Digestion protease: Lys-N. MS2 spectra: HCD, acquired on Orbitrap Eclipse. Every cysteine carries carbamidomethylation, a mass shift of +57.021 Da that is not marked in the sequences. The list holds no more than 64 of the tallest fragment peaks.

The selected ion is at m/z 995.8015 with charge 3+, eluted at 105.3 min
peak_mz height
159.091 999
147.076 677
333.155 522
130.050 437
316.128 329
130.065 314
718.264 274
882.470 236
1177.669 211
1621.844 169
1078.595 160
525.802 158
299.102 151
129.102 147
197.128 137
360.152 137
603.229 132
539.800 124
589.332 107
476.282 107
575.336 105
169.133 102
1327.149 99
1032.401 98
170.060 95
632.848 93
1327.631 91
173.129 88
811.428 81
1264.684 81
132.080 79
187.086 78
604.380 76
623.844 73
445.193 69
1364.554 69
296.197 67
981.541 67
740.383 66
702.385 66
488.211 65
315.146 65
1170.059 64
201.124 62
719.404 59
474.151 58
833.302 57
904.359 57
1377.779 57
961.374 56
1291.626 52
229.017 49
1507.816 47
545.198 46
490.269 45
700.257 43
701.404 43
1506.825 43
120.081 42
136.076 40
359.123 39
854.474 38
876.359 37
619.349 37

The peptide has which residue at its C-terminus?
Q = glutamine.

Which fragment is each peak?
147.076 y1, 333.155 y2, 1364.554 y11, 476.282 b4, 604.380 b5, 719.404 b6, 882.470 b7, 490.269 b8^2, 1078.595 b9, 539.800 b9^2, 1177.669 b10, 589.332 b10^2, 1264.684 b11, 632.848 b11^2, 1377.779 b12, 1506.825 b13, 1621.844 b14, 811.428 b14^2, 1170.059 b20^2, 1291.626 b22^2, 1327.149 b23^2, 130.050 y1-NH3, 315.146 y2-H2O, 316.128 y2-NH3, 701.404 b6-H2O, 702.385 b6-NH3, 623.844 b11-H2O^2, 854.474 a7, 169.133 PV-CO internal, 173.129 SI-CO internal, 197.128 PV internal, 201.124 SI internal, 296.197 PVV internal, 445.193 SIED internal, 488.211 PFDQ internal, 545.198 QDDW internal, 718.264 PFDQDD internal, 120.081 Imm-F, 136.076 Imm-Y, 159.091 Imm-W, 1507.816 b13 isotope

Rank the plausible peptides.
KSFIKDYPVVSIEDPFDQDDWGAWQ
Confidence: 99%